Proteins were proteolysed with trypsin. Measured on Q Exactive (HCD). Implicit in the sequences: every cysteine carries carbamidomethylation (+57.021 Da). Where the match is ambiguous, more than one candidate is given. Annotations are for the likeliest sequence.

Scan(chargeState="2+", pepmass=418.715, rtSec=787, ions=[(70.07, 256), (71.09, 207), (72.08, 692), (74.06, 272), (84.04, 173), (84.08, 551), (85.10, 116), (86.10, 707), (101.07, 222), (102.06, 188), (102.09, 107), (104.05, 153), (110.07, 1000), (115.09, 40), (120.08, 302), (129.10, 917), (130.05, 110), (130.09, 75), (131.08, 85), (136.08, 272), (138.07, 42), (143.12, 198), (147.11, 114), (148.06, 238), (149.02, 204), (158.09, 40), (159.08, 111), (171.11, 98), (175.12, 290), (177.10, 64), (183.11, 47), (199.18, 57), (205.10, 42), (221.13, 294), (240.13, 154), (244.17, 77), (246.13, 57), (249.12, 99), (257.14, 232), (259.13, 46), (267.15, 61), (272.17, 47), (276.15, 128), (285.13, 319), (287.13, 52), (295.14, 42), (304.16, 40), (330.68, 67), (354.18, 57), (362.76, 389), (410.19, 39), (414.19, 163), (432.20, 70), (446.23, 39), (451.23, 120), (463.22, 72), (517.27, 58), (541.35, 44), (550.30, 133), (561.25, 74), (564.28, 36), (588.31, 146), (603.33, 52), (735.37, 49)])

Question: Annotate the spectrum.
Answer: 72.08 = imm V, 74.06 = a1, 84.04 = imm E-H2O, 101.07 = imm Q, 102.06 = imm E, 120.08 = imm F, 131.08 = a2, 158.09 = y1-NH3, 159.08 = b2, 175.12 = y1, 287.13 = b3, 304.16 = y2, 330.68 = y5-H2O^2+, 451.23 = y3, 550.30 = y4, 735.37 = y6

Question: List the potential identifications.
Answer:
1. TGQVFER | 0.99

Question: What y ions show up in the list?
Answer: y1, y2, y3, y4 and y6.

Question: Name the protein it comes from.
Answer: Elongation factor P (efp, F4LVG9, Tepidanaerobacter acetatoxydans), residues 46 to 52.